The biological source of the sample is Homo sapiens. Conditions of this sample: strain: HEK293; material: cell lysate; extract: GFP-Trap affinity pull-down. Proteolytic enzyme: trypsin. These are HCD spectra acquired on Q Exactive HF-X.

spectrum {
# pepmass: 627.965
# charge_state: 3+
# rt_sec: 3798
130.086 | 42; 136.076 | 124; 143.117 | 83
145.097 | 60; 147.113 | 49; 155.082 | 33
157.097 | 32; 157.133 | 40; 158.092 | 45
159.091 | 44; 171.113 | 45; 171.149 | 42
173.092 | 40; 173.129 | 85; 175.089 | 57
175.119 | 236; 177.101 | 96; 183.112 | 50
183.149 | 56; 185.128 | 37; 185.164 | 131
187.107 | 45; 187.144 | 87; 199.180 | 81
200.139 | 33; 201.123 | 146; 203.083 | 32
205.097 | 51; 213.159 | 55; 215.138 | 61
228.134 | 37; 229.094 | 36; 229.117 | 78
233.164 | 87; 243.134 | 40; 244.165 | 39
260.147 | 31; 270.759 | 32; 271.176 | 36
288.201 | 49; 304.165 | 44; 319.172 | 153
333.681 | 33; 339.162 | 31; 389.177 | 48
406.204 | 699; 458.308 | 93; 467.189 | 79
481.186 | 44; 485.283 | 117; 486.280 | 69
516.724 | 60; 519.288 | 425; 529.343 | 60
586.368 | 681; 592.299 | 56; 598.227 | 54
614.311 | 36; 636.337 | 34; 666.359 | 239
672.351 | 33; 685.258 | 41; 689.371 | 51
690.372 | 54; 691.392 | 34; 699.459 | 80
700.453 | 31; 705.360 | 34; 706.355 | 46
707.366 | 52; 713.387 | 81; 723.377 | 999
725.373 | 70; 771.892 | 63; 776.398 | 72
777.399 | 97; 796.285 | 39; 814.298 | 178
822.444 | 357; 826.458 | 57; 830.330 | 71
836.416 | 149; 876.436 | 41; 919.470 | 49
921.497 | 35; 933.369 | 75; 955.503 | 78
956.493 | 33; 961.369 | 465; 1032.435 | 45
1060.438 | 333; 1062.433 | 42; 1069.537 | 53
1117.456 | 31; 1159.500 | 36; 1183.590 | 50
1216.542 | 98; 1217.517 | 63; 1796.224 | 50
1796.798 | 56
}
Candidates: {"MAEEHSEFVVGFISGSR": "99%"}
Mods: none | Chemical formula: C82H124N22O27S | Monoisotopic mass: 1880.8727 Da | Bonds covered: 12 of 16 | From protein: Uridine 5'-monophosphate synthase (UMPS, P11172) | Residues: 389-405 | Protein's organism: Homo sapiens | Measured neutral mass: 1880.873 Da
Fragment assignments:
157.097  int. VG
158.092  y1-NH3
173.129  int. IS-CO
175.089  a2
175.119  y1
177.101  int. GF-CO
183.112  int. IS-H2O
201.123  int. IS
203.083  b2
205.097  int. GF
260.147  y5 2+
304.165  int. VGF
319.172  y3
333.681  y6 2+
389.177  y4-NH3
406.204  y4
467.189  int. AEEH
481.186  b8 2+
519.288  y5
598.227  b5
666.359  y6
685.258  b6
705.360  y7-H2O
706.355  y7-NH3
723.377  y7
796.285  b7-H2O
814.298  b7
822.444  y8
933.369  a8
961.369  b8
1060.438  b9
1159.500  b10